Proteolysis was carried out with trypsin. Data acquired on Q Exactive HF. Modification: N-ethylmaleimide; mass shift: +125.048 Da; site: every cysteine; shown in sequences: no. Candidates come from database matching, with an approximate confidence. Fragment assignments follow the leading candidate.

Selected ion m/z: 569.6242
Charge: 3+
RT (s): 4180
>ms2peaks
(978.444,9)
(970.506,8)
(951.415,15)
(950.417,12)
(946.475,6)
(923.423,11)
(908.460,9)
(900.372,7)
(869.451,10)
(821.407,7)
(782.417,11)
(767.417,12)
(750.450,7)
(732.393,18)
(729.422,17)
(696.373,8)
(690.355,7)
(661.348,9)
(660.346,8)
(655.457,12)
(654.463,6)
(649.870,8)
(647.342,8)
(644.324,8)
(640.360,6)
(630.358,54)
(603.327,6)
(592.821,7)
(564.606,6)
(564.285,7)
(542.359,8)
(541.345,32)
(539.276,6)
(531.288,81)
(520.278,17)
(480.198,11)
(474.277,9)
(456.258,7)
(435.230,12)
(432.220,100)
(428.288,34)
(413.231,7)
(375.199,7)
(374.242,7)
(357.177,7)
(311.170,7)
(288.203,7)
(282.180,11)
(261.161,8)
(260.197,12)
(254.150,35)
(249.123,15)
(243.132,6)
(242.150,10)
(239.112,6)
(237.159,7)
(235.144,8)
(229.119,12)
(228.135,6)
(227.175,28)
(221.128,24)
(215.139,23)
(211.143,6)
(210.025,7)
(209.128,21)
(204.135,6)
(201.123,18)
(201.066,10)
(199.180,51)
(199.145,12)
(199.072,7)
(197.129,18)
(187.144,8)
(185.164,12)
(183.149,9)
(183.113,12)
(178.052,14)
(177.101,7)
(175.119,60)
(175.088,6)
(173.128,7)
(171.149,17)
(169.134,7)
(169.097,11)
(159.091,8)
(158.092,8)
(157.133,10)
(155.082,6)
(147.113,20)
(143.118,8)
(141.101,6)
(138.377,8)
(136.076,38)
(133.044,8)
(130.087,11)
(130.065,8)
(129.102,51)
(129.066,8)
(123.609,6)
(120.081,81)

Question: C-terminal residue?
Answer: R, arginine.

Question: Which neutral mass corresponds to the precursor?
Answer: In daltons, 1705.851, from (m/z − 1.00728) × 3.

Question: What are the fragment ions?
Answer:
175.119	y1 +R
375.199	y3 +AE
432.220	y4 +G
531.288	y5 +V
630.358	y6 +V
729.422	y7 +V
227.175	b2 +LL
374.242	b3 +F
647.342	b6 +SAD
978.444	b9 +DSE
158.092	y1-NH3
199.180	a2
228.135	internal VGA
357.177	internal VGAE
120.081	imm. F

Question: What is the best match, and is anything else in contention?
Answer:
* LLFSADDSEVVVGAER - confident, 99%

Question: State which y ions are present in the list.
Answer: y1, y3, y4, y5, y6 and y7.

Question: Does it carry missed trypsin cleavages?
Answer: Zero missed sites.

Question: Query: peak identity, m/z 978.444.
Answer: Peak m/z 978.444 -> b9: the first 9 residues (LLFSADDSE), charge 1+.